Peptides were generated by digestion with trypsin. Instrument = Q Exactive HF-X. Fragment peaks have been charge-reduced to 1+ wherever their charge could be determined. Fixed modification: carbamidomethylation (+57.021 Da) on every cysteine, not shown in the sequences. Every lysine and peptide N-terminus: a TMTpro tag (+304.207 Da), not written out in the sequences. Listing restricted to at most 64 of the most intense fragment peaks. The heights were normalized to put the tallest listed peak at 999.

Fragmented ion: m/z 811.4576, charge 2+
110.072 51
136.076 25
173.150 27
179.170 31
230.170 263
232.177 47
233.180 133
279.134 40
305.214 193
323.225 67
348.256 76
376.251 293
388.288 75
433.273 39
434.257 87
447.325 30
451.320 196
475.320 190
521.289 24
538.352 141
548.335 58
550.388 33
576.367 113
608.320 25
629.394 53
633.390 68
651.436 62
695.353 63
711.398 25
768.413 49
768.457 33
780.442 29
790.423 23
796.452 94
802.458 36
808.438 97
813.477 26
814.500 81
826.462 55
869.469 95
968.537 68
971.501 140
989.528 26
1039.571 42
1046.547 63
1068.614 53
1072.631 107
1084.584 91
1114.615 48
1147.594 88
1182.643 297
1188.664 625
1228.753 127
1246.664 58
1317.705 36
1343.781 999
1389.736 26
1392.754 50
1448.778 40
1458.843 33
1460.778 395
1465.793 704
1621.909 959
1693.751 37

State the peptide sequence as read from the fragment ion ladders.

The precursor's neutral mass is 1620.901 Da, given m/z 811.4576 and charge 2+.

y series, C-terminal residue first, counted from water plus a proton (19.018):
y2 279.134: +260.116 = maybe L/I + M(+15.99), or P + Y; order not shown
y4 826.462: +547.328 = maybe D + K(+304.21); order not shown
y5 989.528: +163.066 = Y
y6 1046.547: +57.019 = G
y7 1147.594: +101.047 = T
y8 1246.664: +99.070 = V
Difference between MH+ and the last y ion: 375.24 = A with the terminal +304.21

For the b series, read from the N-terminus and start from a proton (1.007):
b1 376.251: +375.244 = A with the terminal +304.21
b2 475.320: +99.069 = V
b3 576.367: +101.047 = T
b4 633.390: +57.023 = G
b5 796.452: +163.062 = Y
b6 1228.753: +432.301 = K(+304.21)
b7 1343.781: +115.028 = D
From the final b ion to the full peptide (MH+, water subtracted): 260.12 = maybe L/I + M(+15.99), or P + Y; order not shown

Sequence with mass gaps: AVTGYKD[260.116].

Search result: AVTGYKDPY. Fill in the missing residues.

PY accounts for the 260.116 gap (calc. 260.116).
The whole peptide comes to 1620.901 Da, against 1620.901 measured.

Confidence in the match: 99%
Assignments:
y2 279.13
y4 826.46
y5 989.53
y6 1046.55
y7 1147.59
y8 1246.66
b1 376.25
b2 475.32
b3 576.37
b4 633.39
b5 796.45
b6 1228.75
b7 1343.78
a1 348.26
a2 447.33
a5 768.46
prec-H2O++ 802.46
prec 1621.91
int. YKD 711.40
imm. Y 136.08
cleaved tag 305.21